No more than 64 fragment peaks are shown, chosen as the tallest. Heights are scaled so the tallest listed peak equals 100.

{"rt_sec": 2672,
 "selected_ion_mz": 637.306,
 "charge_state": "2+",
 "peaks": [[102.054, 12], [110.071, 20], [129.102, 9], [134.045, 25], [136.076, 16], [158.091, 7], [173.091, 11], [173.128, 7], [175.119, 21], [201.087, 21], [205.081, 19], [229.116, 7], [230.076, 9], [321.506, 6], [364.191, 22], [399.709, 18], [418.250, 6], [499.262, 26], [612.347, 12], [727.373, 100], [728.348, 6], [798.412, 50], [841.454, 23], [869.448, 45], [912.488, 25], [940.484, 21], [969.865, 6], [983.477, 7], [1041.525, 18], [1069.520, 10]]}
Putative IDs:
- RAEAAIDAAAEAD, high
Modified residues: none
Elemental formula: C51H84N16O22
Bonds covered: 8 of 12
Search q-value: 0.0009
Specificity: one end was not made by the enzyme
Residues whose order the peaks leave open: R1-A5
Assigned peaks:
y1: 134.045
y2: 205.081
b5: 499.262
b6: 612.347
b7: 727.373
b7^2+: 364.191
b8: 798.412
b8^2+: 399.709
b9: 869.448
b10: 940.484
b11: 1069.520
a9: 841.454
a10: 912.488
int(AE-CO): 173.091
int(AE): 201.087
int(ID): 229.116
imm(E): 102.054

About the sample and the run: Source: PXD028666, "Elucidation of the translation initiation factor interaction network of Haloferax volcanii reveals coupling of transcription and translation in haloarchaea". The sample material stems from Haloferax volcanii. The sample: material: cytoplasmic extract, nickel affinity eluate; extract: His6-tag co-affinity isolation, tryptic digest. The proteins underwent trypsin digestion. Mass spectrometer LTQ Orbitrap Velos, fragmentation HCD.